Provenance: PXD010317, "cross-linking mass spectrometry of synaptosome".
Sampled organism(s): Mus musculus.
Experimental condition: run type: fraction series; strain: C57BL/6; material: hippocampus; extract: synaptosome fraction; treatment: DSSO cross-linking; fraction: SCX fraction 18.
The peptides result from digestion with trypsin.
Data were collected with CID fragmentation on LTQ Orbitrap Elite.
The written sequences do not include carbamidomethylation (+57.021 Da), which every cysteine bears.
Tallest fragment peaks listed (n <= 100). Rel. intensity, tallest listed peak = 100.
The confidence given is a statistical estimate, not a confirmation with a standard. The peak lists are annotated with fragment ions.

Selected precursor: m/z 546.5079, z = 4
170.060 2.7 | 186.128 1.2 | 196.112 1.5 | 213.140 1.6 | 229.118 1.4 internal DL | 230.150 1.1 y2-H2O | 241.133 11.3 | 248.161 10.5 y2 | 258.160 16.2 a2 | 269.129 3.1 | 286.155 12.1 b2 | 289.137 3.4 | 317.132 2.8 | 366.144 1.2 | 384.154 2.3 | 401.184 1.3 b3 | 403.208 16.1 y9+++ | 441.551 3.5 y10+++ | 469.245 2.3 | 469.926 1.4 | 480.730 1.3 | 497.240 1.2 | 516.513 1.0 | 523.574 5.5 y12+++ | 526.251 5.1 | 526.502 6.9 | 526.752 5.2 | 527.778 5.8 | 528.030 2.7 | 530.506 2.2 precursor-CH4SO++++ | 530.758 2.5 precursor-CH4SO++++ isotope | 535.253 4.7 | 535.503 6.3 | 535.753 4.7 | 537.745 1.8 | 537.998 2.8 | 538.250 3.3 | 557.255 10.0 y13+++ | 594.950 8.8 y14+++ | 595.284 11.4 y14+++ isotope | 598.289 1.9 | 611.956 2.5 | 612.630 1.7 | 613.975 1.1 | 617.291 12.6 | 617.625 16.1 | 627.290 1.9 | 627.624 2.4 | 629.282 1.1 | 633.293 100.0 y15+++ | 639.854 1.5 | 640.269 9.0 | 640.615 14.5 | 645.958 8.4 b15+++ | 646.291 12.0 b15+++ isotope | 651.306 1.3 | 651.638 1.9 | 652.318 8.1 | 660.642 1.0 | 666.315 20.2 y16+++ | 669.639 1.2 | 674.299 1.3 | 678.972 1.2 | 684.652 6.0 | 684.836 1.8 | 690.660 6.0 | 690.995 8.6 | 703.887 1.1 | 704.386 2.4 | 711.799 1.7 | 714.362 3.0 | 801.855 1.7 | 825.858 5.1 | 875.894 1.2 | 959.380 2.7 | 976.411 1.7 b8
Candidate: WVDLTMDDIRRM[Oxidation]EEETK [85%]; WVDLTM[Oxidation]DDIRRMEEETK [15%]
PTMs: oxidation on M12
Monoisotopic mass: 2182.0035 Da
Intensity explained: 54%
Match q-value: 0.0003
Source protein: Phosphatidylinositol transfer protein alpha isoform (Pitpna, P53810)
Position in protein: 236-252
Organism: Mus musculus
Order not fixed by the main ion series: M6-D7, I9-E15, T16-K17